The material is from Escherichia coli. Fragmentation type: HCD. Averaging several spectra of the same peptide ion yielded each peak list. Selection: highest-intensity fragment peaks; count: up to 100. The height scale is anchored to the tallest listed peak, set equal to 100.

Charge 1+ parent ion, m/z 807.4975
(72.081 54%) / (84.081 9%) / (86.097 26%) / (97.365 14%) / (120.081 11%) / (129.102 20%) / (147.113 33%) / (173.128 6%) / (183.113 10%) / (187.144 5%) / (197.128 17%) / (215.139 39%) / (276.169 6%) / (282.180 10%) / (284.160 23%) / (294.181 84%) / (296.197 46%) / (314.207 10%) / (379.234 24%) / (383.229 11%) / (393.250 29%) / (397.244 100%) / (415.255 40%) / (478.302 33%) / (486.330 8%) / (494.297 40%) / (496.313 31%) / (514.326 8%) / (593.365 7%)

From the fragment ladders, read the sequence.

Precursor at m/z 807.4975 and 1+, hence neutral mass 806.490 Da.

y ladder, read from the C-terminal end, beginning with water plus a proton (19.018):
y1 147.113: +128.095 = K
y2 294.181: +147.068 = F
y3 393.250: +99.069 = V
y4 494.297: +101.047 = T
y5 593.365: +99.068 = V
Intact peptide (MH+) less the final y ion: 214.13 = a gap that may be L/I + T (this step gives no order)

b ladder, read from the N-terminal end, beginning with a proton (1.007):
b2 215.139: +214.132 = a gap that may be L/I + T (this step gives no order)
b3 314.207: +99.068 = V
b4 415.255: +101.048 = T
b5 514.326: +99.071 = V
Last b ion to whole peptide (MH+, less water): 275.16 = a gap that may be F + K (this step gives no order)

Reading, N- to C-terminus: <214.132>VTVFK (unresolved stretches are given as masses).

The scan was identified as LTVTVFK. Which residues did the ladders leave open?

- LT: calculated 214.132, observed 214.132
Calculated mass 806.490 Da; observed 806.490 Da.

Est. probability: 0.99
Fragment assignments: 147.113: y1, 294.181: y2, 393.250: y3, 494.297: y4, 593.365: y5, 215.139: b2, 314.207: b3, 415.255: b4, 514.326: b5, 129.102: y1-H2O, 276.169: y2-H2O, 397.244: b4-H2O, 496.313: b5-H2O, 187.144: a2, 486.330: a5, 72.081: Imm-V, 84.081: Imm-K-NH3, 86.097: Imm-L/I, 120.081: Imm-F